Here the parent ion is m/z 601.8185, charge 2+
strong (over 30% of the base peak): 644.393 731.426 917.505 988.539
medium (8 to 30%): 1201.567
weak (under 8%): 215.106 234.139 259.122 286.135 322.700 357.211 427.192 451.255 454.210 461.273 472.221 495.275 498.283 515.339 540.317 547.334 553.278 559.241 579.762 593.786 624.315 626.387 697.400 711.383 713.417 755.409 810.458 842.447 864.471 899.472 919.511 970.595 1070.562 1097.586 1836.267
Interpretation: DVAWSPTVLSK
Est. probability: 0.90
Mods: none; Molecular formula: C55H87N13O17; Bonds covered: 6 of 10; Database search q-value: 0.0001; Protein match: Protein transport protein SEC13 (PDIGIT_LOCUS573, A0A9W4U384); Protein positions: 253-263; Neutral mass: 1201.622 Da; Order not shown by the fragments: D1-V2, T7-L9, S10-K11
Fragment matches:
234.139  y(2)
547.334  y(5)
644.393  y(6)
322.700  y(6) 2+
731.426  y(7)
917.505  y(8)
988.539  y(9)
215.106  b(2)
286.135  b(3)
472.221  b(4)
559.241  b(5)
626.387  y(6)-H2O
713.417  y(7)-H2O
357.211  y(7)-H2O 2+
1070.562  y(10)-NH3
454.210  b(4)-H2O

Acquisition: Taxon: Periconia digitata. Sample conditions: strain: Y3 (CNCM I-4278); material: mycelium. The proteins underwent trypsin digestion. Tandem mass spectra were obtained on timsTOF Pro.